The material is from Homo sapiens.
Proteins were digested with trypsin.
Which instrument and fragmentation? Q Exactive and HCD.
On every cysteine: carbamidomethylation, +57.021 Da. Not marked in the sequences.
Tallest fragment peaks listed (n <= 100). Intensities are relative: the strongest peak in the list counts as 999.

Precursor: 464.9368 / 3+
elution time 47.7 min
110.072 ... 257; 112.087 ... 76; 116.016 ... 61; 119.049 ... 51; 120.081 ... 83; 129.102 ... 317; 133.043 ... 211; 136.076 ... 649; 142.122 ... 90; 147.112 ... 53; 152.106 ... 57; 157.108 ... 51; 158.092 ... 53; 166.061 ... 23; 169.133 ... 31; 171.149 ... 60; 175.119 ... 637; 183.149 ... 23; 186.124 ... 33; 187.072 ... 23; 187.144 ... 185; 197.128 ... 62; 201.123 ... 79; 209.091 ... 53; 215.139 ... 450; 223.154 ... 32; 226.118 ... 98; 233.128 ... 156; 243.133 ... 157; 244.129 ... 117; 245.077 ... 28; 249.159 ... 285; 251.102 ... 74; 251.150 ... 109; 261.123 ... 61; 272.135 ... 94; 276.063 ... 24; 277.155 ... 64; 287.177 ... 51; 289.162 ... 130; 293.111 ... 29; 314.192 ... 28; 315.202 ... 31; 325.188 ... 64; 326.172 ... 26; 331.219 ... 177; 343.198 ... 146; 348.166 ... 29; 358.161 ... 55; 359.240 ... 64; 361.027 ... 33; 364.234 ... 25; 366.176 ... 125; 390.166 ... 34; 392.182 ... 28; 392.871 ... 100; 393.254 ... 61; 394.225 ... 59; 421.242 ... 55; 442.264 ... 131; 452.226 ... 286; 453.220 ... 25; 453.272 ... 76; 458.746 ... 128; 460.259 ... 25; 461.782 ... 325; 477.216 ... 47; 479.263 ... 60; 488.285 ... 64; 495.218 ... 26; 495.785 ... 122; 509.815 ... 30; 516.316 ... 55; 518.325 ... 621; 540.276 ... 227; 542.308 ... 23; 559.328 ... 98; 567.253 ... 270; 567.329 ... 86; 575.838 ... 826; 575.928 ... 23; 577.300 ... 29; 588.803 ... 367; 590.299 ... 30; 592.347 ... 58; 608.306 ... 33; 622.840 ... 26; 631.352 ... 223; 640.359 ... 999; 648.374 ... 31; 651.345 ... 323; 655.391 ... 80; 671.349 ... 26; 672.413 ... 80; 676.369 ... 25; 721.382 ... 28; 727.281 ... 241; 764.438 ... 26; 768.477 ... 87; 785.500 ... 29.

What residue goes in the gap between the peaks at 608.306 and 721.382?
Between the peaks lies a gap of 113.076, matching leucine or isoleucine (L/I), for which the residue mass is 113.084.

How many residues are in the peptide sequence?
Length: 11 residues.

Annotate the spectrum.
{"y1": 175.119, "y2": 331.219, "y3": 460.259, "y4": 559.328, "y5": 672.413, "y6": 785.500, "y6 2+": 393.254, "y7 2+": 461.782, "y8 2+": 518.325, "y9 2+": 575.838, "y10 2+": 640.359, "b2": 243.133, "b3": 358.161, "b5": 608.306, "b6": 721.382, "y1-H2O": 157.108, "y1-NH3": 158.092, "y2-NH3": 314.192, "y4-NH3": 542.308, "y5-NH3": 655.391, "y6-NH3": 768.477, "y7-NH3 2+": 453.272, "y8-NH3 2+": 509.815, "y9-NH3 2+": 567.329, "y10-H2O 2+": 631.352, "b5-H2O": 590.299, "a2": 215.139, "IH-CO internal": 223.154, "ED internal": 245.077, "IH internal": 251.150, "IHL internal": 364.234, "DIH internal": 366.176, "DIHL internal": 479.263, "EDIH internal": 495.218, "imm. H": 110.072, "imm. R-NH3": 112.087}

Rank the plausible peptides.
IEDIHLLVERR
Estimated probability: 0.99

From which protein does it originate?
Autotaxin (ENPP2, Q13822), residues 441 to 451.

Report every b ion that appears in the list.
b2, b3, b5 and b6.